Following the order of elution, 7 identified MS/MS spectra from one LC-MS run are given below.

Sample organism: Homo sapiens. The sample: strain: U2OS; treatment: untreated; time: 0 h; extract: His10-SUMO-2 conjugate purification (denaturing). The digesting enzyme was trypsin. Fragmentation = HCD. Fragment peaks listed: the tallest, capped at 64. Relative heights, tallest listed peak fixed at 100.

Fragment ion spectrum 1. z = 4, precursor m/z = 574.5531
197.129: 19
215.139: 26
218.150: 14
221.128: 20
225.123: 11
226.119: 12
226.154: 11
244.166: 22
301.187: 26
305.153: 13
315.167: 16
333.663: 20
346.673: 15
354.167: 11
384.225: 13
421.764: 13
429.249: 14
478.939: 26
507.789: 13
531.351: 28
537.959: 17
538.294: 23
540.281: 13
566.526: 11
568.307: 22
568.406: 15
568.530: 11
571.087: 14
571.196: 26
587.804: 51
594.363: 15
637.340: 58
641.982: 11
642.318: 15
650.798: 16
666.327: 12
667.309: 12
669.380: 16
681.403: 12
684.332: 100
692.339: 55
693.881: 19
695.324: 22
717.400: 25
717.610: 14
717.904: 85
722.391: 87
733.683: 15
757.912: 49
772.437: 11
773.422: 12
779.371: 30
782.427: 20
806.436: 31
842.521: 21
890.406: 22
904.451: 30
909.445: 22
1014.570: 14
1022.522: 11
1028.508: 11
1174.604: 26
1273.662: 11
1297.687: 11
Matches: {"KPDAQSGPAGLVC[+57.0215]GDQRIQVAK": "almost certain, 99%"}
Formula: C96H163N31O32S
Cleavages seen: 11 of 21
Species: Homo sapiens
Labelled peaks: 218.150 -> y2 | 226.119 -> internal GPA | 226.154 -> b2 | 305.153 -> b6-H2O(2+) | 333.663 -> b7-H2O(2+) | 421.764 -> y7(2+) | 507.789 -> y9(2+) | 537.959 -> y15(3+) | 538.294 -> y15(3+) 13C | 540.281 -> b5 | 587.804 -> y10(2+) | 637.340 -> y11(2+) | 666.327 -> b7-H2O | 667.309 -> b7-NH3 | 684.332 -> b7 | 693.881 -> y12(2+) | 722.391 -> y13(2+) | 757.912 -> y14(2+) | 806.436 -> y15(2+) | 842.521 -> y7 | 909.445 -> b10 | 1014.570 -> y9 | 1022.522 -> b11 | 1174.604 -> y10 | 1273.662 -> y11

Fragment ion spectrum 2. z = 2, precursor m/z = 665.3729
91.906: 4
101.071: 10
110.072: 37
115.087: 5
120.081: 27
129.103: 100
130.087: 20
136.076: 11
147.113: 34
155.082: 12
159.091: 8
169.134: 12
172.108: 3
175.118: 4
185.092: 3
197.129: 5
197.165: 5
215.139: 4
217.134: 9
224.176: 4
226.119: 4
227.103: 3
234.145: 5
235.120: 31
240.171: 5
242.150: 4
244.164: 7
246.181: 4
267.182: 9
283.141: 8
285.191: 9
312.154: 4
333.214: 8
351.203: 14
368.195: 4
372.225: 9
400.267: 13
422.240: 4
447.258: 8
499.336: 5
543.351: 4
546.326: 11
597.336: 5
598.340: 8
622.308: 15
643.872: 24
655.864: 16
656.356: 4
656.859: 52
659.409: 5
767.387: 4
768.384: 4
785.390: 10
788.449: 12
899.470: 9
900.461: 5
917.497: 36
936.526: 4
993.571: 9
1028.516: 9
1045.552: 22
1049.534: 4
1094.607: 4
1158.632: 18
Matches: {"[+43.0058]-KLQEEIVNSVK": "almost certain, 99%"}
Formula: C57H100N16O20
Cleavages seen: 10 of 10
Species: Homo sapiens
Labelled peaks: 101.071 -> Q immonium | 129.103 -> y1-H2O | 130.087 -> y1-NH3 | 147.113 -> y1 | 172.108 -> b1 | 246.181 -> y2 | 267.182 -> b2-H2O | 285.191 -> b2 | 333.214 -> y3 | 447.258 -> y4 | 546.326 -> y5 | 656.859 -> p-NH3(2+) | 659.409 -> y6 | 767.387 -> b6-NH3 | 788.449 -> y7 | 900.461 -> y8-NH3 | 917.497 -> y8 | 1045.552 -> y9 | 1158.632 -> y10

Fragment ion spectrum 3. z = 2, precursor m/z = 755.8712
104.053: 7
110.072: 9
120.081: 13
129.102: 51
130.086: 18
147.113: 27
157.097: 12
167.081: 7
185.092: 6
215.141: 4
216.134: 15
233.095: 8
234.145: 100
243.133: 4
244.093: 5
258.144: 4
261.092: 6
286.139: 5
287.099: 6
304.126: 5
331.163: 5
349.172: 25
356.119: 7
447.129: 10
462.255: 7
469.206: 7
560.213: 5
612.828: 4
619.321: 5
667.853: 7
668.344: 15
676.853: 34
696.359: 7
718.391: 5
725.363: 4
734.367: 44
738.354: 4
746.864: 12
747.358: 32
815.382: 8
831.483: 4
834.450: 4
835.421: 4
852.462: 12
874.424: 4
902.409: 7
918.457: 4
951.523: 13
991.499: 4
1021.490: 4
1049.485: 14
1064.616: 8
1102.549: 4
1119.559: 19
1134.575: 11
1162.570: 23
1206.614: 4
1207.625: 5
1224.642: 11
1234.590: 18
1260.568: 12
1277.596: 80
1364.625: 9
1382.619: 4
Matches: {"[+43.0058]-DQC[+57.0215]LVRSFIDSK": "almost certain, 99%"}
Formula: C63H103N19O22S
Cleavages seen: 11 of 11
Species: Homo sapiens
Labelled peaks: 120.081 -> F immonium | 129.102 -> y1-H2O | 130.086 -> y1-NH3 | 147.113 -> y1 | 216.134 -> y2-H2O | 234.145 -> y2 | 287.099 -> b2 | 331.163 -> y3-H2O | 349.172 -> y3 | 447.129 -> b3 | 462.255 -> y4 | 560.213 -> b4 | 612.828 -> y10(2+) | 667.853 -> y11-H2O(2+) | 668.344 -> y11-NH3(2+) | 676.853 -> y11(2+) | 696.359 -> y6 | 746.864 -> p-H2O(2+) | 747.358 -> p-NH3(2+) | 815.382 -> b6 | 834.450 -> y7-H2O | 852.462 -> y7 | 874.424 -> a7 | 902.409 -> b7 | 951.523 -> y8 | 1021.490 -> a8 | 1049.485 -> b8 | 1064.616 -> y9 | 1134.575 -> a9 | 1162.570 -> b9 | 1207.625 -> y10-NH3 | 1224.642 -> y10 | 1260.568 -> b10-NH3 | 1277.596 -> b10 | 1364.625 -> b11

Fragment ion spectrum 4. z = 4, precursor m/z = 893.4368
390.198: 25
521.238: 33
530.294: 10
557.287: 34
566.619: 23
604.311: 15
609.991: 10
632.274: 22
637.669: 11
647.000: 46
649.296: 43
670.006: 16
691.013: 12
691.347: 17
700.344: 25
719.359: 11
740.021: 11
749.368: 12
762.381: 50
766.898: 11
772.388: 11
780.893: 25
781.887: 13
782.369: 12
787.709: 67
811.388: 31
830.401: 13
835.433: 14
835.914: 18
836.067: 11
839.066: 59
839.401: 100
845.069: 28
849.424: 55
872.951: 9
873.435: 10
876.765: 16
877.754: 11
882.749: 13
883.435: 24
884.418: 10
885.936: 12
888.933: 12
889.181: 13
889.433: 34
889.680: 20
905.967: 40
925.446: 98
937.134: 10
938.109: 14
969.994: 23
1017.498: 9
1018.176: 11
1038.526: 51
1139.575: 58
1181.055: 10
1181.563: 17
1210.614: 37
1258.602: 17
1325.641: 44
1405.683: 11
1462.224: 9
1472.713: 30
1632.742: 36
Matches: {"MRLTIPC[+57.0215]RALTC[+57.0215]SHLQC[+57.0215]FDATLYIQMNEK": "almost certain, 99%"}
Formula: C152H248N44O45S5
Cleavages seen: 14 of 28
Species: Homo sapiens
Labelled peaks: 390.198 -> y3 | 521.238 -> y4 | 566.619 -> b14(3+) | 604.311 -> b15(3+) | 632.274 -> y5-NH3 | 647.000 -> b16(3+) | 649.296 -> y5 | 700.344 -> b17(3+) | 749.368 -> b18(3+) | 762.381 -> y6 | 772.388 -> b13-NH3(2+) | 780.893 -> b13(2+) | 787.709 -> b19(3+) | 811.388 -> b20(3+) | 845.069 -> b21(3+) | 849.424 -> b14(2+) | 888.933 -> p-H2O(4+) | 889.181 -> p-NH3(4+) | 889.433 -> p-NH3(4+) 13C | 889.680 -> p-NH3(4+) 13C2 | 905.967 -> b15(2+) | 925.446 -> y7 | 969.994 -> b16(2+) | 1017.498 -> b25(3+) | 1038.526 -> y8 | 1139.575 -> y9 | 1181.055 -> b19(2+) | 1181.563 -> b19(2+) 13C | 1210.614 -> y10 | 1325.641 -> y11 | 1472.713 -> y12 | 1632.742 -> y13

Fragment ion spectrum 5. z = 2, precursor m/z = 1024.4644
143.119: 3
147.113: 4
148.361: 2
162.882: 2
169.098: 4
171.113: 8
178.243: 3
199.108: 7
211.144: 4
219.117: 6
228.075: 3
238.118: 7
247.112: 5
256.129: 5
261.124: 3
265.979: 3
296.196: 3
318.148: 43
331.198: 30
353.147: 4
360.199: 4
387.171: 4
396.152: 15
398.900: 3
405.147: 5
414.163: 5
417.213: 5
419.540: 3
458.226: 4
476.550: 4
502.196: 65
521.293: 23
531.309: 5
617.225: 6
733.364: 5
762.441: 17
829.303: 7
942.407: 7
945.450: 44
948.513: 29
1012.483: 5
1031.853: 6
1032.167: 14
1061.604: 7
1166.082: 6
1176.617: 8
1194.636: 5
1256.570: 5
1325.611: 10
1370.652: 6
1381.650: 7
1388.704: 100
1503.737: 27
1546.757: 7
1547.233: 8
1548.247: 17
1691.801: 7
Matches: {"[+43.0058]-DPTGMDPDDIWQLSSSLK": "almost certain, 99%"}
Formula: C87H134N22O33S
Cleavages seen: 11 of 17
Species: Homo sapiens
Labelled peaks: 147.113 -> y1 | 171.113 -> internal PT-CO | 199.108 -> internal PT | 238.118 -> internal PTG-H2O | 256.129 -> internal PTG | 387.171 -> internal PTGM | 396.152 -> b4-H2O | 405.147 -> internal TGMD | 414.163 -> b4 | 502.196 -> internal PTGMD | 521.293 -> y5 | 531.309 -> y9(2+) | 762.441 -> y7 | 945.450 -> y17(2+) | 948.513 -> y8 | 1061.604 -> y9 | 1176.617 -> y10 | 1388.704 -> y12 | 1503.737 -> y13 | 1691.801 -> y15

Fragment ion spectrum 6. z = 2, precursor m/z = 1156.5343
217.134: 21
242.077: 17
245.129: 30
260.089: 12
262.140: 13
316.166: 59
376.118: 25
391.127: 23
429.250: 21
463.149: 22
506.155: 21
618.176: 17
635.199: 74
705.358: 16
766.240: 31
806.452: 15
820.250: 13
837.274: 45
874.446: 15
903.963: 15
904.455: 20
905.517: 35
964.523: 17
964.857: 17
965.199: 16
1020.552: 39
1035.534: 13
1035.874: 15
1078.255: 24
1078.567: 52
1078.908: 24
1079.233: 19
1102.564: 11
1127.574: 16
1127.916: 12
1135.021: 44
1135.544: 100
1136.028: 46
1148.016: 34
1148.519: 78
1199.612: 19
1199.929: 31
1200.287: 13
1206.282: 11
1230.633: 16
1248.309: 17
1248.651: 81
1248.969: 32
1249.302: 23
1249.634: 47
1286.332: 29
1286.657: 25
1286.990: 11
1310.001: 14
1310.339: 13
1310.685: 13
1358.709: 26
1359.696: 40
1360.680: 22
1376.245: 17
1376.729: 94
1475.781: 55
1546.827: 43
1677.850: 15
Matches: {"[+43.0058]-SEMDEMAVQLDDVFRQLDK": "almost certain, 99%"}
Formula: C96H154N26O36S2
Cleavages seen: 12 of 18
Species: Homo sapiens
Labelled peaks: 242.077 -> b2-H2O | 260.089 -> b2 | 262.140 -> y2 | 376.118 -> internal EMD | 391.127 -> b3 | 506.155 -> b4 | 635.199 -> b5 | 766.240 -> b6 | 806.452 -> y6 | 837.274 -> b7 | 903.963 -> y15(2+) | 905.517 -> y7 | 1020.552 -> y8 | 1148.016 -> p-NH3(2+) | 1148.519 -> p-NH3(2+) 13C | 1230.633 -> y10-H2O | 1248.651 -> y10 | 1358.709 -> y11-H2O | 1359.696 -> y11-NH3 | 1376.729 -> y11 | 1475.781 -> y12 | 1546.827 -> y13 | 1677.850 -> y14

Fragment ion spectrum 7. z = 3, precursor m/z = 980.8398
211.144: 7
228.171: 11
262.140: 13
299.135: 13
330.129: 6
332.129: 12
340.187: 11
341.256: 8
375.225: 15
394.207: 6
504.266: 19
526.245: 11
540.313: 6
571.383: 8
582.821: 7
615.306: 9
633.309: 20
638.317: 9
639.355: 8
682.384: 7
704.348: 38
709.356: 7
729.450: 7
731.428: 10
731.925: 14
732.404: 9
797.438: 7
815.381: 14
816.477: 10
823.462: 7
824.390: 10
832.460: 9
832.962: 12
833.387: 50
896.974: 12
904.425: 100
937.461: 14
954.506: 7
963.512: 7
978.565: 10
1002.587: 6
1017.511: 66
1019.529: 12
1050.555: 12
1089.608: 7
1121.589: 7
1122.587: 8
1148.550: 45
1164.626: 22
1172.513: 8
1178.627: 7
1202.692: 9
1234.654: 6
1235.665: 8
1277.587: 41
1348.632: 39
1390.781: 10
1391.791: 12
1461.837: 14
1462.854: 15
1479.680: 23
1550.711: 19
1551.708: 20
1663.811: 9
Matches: {"VKIPSNPLEADILAMAEMIAEAEELDK": "almost certain, 99%"}
Formula: C128H214N30O44S2
Cleavages seen: 18 of 26
Species: Homo sapiens
Labelled peaks: 211.144 -> b2-NH3 | 228.171 -> b2 | 262.140 -> y2 | 299.135 -> internal PSN | 330.129 -> internal EAE | 332.129 -> internal MAE | 340.187 -> internal PLE | 341.256 -> b3 | 375.225 -> y3 | 504.266 -> y4 | 582.821 -> b11(2+) | 615.306 -> y5-H2O | 633.309 -> y5 | 638.317 -> internal PSNPLE | 639.355 -> b12(2+) | 704.348 -> y6 | 731.428 -> b14(2+) | 731.925 -> b14(2+) 13C | 815.381 -> y7-H2O | 823.462 -> b16-H2O(2+) | 832.460 -> b16(2+) | 832.962 -> b16(2+) 13C | 833.387 -> y7 | 896.974 -> b17(2+) | 904.425 -> y8 | 937.461 -> y17-H2O(2+) | 978.565 -> b9 | 1017.511 -> y9 | 1148.550 -> y10 | 1164.626 -> b11 | 1277.587 -> y11 | 1348.632 -> y12 | 1390.781 -> b13 | 1391.791 -> b13 13C | 1461.837 -> b14 | 1479.680 -> y13 | 1550.711 -> y14 | 1551.708 -> y14 13C | 1663.811 -> y15